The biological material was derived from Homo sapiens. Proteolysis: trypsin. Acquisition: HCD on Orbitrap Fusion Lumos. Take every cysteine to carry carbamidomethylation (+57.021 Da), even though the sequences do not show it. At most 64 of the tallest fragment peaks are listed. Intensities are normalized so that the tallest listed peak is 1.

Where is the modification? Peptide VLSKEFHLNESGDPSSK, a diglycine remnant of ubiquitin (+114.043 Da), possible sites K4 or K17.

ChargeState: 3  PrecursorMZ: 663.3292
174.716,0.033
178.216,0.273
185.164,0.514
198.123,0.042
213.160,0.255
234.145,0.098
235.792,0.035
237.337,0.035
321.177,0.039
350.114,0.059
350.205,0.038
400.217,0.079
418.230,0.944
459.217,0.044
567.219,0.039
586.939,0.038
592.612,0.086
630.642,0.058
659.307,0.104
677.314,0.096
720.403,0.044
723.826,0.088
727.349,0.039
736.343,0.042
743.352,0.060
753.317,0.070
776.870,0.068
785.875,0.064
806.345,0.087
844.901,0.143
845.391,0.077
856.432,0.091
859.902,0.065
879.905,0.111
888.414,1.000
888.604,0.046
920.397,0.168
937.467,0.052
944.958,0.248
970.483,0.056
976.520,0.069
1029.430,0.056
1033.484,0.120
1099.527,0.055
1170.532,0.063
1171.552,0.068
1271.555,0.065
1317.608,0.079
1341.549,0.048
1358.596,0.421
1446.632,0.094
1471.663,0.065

ion(s): y4 at 418.230, y12(2+) at 659.307 and y10 at 1033.484 | fits: K4 | does not fit: K17. The site is K4, and the peptide is written VLSK(gg)EFHLNESGDPSSK.

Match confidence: 0.99
Ions assigned: 185.164 -> a2 | 213.160 -> b2 | 234.145 -> y2 | 321.177 -> y3 | 400.217 -> y4-H2O | 418.230 -> y4 | 459.217 -> internal SK(gg)E | 592.612 -> y15(3+) | 659.307 -> y12(2+) | 677.314 -> y7 | 723.826 -> y13(2+) | 776.870 -> b13-H2O(2+) | 785.875 -> b13(2+) | 806.345 -> y8 | 844.901 -> y14(2+) | 879.905 -> y15-NH3(2+) | 888.414 -> y15(2+) | 920.397 -> y9 | 944.958 -> y16(2+) | 1033.484 -> y10 | 1170.532 -> y11 | 1317.608 -> y12 | 1446.632 -> y13